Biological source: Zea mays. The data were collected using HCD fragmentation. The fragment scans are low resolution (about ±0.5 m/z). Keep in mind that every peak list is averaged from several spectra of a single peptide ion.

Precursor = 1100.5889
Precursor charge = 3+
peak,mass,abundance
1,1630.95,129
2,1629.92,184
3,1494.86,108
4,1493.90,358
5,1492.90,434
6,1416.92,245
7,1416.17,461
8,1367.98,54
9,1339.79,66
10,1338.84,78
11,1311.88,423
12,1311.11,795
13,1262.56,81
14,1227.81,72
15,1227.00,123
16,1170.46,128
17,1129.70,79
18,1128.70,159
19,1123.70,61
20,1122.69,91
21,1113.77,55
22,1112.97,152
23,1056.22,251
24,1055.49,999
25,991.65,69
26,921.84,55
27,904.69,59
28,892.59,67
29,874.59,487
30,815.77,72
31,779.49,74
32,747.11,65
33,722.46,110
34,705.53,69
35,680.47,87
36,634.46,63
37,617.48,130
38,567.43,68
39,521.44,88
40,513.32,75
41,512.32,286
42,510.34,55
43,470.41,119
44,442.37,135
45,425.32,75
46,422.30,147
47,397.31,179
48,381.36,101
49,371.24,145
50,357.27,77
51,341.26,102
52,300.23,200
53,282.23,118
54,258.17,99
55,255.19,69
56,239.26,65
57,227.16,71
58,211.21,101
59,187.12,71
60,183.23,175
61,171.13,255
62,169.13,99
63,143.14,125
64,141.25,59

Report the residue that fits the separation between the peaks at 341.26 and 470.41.
The distance between the peaks is 129.15, which fits the residue mass of glutamate (E), 129.04.

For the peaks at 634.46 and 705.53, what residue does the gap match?
A residue mass of 71.04, that of alanine (A), matches the observed gap of 71.07.

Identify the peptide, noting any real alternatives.
AVLGEPLPALDDPGILVHPSADFAAQALVSSTK
Certainty: 0.99

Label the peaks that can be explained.
143.14 = a2, 171.13 = b2, 341.26 = b4, 422.30 = y4, 442.37 = a5, 470.41 = b5, 521.44 = y5, 567.43 = b6, 617.48 = y6-NH3, 634.46 = y6, 680.47 = b7, 705.53 = y7, 747.11 = y15²⁺, 874.59 = y26³⁺, 921.84 = y18²⁺, 1055.49 = y21²⁺, 1112.97 = y22²⁺, 1122.69 = y11, 1123.70 = y11+i, 1170.46 = y23²⁺, 1227.00 = y24²⁺, 1262.56 = y25²⁺, 1311.11 = y26²⁺, 1416.17 = y28²⁺, 1492.90 = y15, 1493.90 = y15+i, 1629.92 = y16, 1630.95 = y16+i